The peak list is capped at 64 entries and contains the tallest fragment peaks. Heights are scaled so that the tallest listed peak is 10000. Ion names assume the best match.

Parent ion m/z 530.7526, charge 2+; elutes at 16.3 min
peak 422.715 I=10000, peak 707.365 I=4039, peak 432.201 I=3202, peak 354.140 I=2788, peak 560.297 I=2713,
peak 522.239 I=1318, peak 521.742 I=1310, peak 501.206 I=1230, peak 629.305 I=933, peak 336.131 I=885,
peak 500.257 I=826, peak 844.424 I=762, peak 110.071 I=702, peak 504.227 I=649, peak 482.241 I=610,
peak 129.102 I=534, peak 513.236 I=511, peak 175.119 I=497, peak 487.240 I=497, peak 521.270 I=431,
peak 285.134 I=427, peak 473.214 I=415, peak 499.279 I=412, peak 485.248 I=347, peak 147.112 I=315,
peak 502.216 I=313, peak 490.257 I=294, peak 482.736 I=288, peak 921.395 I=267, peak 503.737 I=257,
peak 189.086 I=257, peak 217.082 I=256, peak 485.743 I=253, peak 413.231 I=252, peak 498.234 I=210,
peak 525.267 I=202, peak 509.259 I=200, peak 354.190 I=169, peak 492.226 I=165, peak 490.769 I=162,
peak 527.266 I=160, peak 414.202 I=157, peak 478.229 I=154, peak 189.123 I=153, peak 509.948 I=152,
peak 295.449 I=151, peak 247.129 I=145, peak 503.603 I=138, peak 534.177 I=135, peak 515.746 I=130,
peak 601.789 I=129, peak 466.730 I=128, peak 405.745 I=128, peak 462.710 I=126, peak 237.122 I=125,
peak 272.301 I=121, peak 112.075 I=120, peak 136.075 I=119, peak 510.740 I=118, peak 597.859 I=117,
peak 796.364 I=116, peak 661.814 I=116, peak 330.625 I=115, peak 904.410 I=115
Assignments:
| m/z | ion |
|---|---|
| 110.07 | H immonium |
| 175.12 | y1 |
| 189.09 | a2 |
| 217.08 | b2 |
| 285.13 | int. HF |
| 336.13 | b3-H2O |
| 354.14 | b3 |
| 354.19 | y5(2+) |
| 413.23 | int. HFK |
| 414.20 | y6-NH3(2+) |
| 422.72 | y6(2+) |
| 432.20 | y3 |
| 473.21 | a4 |
| 478.23 | y7-H2O(2+) |
| 487.24 | y7(2+) |
| 501.21 | b4 |
| 521.74 | prec-H2O(2+) |
| 522.24 | prec-NH3(2+) |
| 560.30 | y4 |
| 629.31 | b5 |
| 707.37 | y5 |
| 844.42 | y6 |
Top hit: SEHFKPC(cam)R
Confidence: 99%
Modifications: carbamidomethylation on C7; Formula: C45H69N15O13S; Calculated mass: 1059.4920 Da; Intensity explained: 77%; Bonds covered: 6 of 7; Order not fixed by the main ion series: P6-C7

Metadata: Fragmented by HCD. Origin: chemical peptide synthesis.